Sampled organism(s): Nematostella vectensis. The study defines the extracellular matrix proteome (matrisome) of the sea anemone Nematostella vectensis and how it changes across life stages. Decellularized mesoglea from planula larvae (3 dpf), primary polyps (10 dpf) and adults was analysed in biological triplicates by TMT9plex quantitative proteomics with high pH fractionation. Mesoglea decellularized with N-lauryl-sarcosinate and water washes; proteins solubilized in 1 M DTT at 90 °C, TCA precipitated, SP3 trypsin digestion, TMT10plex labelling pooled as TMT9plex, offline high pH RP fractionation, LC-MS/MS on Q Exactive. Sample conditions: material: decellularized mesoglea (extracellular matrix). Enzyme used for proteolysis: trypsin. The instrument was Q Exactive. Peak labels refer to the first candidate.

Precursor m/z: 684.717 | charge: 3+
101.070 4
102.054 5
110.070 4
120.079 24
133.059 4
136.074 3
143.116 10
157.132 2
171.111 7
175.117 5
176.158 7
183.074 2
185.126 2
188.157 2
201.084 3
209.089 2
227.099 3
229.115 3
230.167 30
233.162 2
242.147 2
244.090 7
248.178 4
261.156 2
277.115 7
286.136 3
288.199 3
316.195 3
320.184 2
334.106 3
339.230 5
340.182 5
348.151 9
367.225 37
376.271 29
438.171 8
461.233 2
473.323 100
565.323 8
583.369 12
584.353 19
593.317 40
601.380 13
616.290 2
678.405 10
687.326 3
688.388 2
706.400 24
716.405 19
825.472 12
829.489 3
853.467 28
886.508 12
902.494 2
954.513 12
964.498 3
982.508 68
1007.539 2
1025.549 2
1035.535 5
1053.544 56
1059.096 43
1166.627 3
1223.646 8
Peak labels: 376.271 y1 | 473.323 y2 | 601.380 y3 | 716.405 y4 | 829.489 y5 | 886.508 y6 | 367.225 b1 | 593.317 b3 | 706.400 b4 | 853.467 b5 | 982.508 b6 | 1053.544 b7 | 1166.627 b8 | 1223.646 b9 | 583.369 y3-H2O | 584.353 y3-NH3 | 688.388 b4-H2O | 964.498 b6-H2O | 1035.535 b7-H2O | 339.230 a1 | 565.323 a3 | 678.405 a4 | 825.472 a5 | 954.513 a6 | 1025.549 a7 | 143.116 int(LG-CO) | 157.132 int(AL-CO) | 171.111 int(LG) | 183.074 int(EA-H2O) | 185.126 int(AL) | 201.084 int(EA) | 209.089 int(PE-H2O) | 227.099 int(PE) | 229.115 int(ID) | 233.162 int(LF-CO) | 242.147 int(ALG) | 244.090 int(DQ) | 261.156 int(LF) | 277.115 int(FE) | 286.136 int(GID) | 340.182 int(PEL) | 348.151 int(FEA) | 461.233 int(LFEA) | 616.290 int(PELFE) | 687.326 int(PELFEA) | 101.070 immonium Q | 102.054 immonium E | 110.070 immonium H | 120.079 immonium F | 230.167 whole tag
Peptide candidates:
1) [+229.1629]-HPELFEALGIDQPK[+229.1629] (0.99)
Molecular formula: C89[13C]8H152N20[15N]2O26; Calculated monoisotopic mass: 2051.1457 Da; Bond coverage: 12 of 13; Protein: 26S proteasome regulatory subunit 8 (NEMVEDRAFT_v1g196829, A7RGH4); Position in protein: 163-176; Protein's organism: Nematostella vectensis; Measured neutral mass: 2051.129 Da; Order not shown by the fragments: P2-E3